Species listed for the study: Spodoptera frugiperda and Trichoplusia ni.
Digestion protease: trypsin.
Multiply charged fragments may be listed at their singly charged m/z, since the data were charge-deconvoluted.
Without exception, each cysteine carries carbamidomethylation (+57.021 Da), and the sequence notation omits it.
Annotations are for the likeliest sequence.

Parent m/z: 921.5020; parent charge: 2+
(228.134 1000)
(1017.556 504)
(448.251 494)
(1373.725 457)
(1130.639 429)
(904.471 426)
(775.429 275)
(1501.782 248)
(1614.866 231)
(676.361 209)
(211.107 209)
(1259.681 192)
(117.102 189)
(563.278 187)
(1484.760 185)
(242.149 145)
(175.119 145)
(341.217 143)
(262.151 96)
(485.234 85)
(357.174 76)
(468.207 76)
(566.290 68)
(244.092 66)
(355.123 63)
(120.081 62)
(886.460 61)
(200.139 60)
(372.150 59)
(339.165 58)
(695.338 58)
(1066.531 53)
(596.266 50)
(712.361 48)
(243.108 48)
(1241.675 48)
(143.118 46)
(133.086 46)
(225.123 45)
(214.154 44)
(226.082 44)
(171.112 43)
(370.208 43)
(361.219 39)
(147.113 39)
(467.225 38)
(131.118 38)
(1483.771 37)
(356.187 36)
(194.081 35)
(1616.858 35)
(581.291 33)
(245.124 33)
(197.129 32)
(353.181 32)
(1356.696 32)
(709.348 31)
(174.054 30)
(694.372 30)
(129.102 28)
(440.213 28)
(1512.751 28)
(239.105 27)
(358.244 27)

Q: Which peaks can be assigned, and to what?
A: 175.12 is y1 | 262.15 is y2 | 361.22 is y3 | 448.25 is y4 | 563.28 is y5 | 676.36 is y6 | 775.43 is y7 | 904.47 is y8 | 1017.56 is y9 | 1130.64 is y10 | 1259.68 is y11 | 1373.73 is y12 | 1501.78 is y13 | 1614.87 is y14 | 228.13 is b2 | 341.22 is b3 | 712.36 is b6 | 245.12 is y2-17 | 886.46 is y8-18 | 1241.68 is y11-18 | 1356.70 is y12-17 | 1483.77 is y13-18 | 1484.76 is y13-17 | 211.11 is b2-17 | 566.29 is b5-17 | 695.34 is b6-17 | 200.14 is a2 | 214.15 is int. QI-28 | 226.08 is int. NE-18 | 242.15 is int. QI | 243.11 is int. QN | 244.09 is int. NE | 339.17 is int. NEL-18 | 357.17 is int. NEL | 370.21 is int. QIQ | 372.15 is int. QNE | 485.23 is int. IQNE

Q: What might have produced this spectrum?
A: VQIQNELLEVIDSVSR (near certain, 99%)

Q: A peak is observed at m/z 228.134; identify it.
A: The peak at m/z 228.134 is the ion b2, which here means the first 2 residues (VQ), charge 1+.